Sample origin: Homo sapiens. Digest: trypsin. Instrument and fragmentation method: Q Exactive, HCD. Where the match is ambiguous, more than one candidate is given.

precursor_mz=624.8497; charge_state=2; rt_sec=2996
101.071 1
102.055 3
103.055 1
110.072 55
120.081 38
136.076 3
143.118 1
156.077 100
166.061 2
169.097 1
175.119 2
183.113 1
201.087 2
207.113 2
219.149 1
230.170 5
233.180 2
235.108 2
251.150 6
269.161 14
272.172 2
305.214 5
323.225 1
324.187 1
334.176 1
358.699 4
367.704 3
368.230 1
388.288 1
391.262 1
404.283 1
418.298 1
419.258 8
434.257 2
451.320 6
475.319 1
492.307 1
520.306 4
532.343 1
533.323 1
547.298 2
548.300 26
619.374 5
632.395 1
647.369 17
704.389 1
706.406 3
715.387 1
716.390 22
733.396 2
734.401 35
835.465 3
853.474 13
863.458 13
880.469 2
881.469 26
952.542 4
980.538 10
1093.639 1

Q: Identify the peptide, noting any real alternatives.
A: (+304.21)-NEVSFVIH, probability 99%

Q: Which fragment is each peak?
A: 102.06 (immonium E); 110.07 (immonium H); 120.08 (immonium F); 156.08 (y1); 207.11 (internal SF-CO); 235.11 (internal SF); 251.15 (y2-H2O); 269.16 (y2); 305.21 (tag ion); 334.18 (internal VSF); 368.23 (y3); 391.26 (a1); 419.26 (b1); 520.31 (a2); 548.30 (b2); 619.37 (a3); 647.37 (b3); 706.41 (a4); 716.39 (b4-H2O); 734.40 (b4); 853.47 (a5); 863.46 (b5-H2O); 881.47 (b5); 952.54 (a6); 980.54 (b6)

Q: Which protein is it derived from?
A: Selenide, water dikinase 1 (SEPHS1, P49903), residues 284 to 291; the same sequence is also encoded elsewhere (other genes: 1).

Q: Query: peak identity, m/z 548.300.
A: What appears at m/z 548.300 is b2, namely the first 2 residues (NE), charge 1+.

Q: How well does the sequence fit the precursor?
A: Using the theoretical m/z of 624.8490, one obtains an error of +1.1 ppm.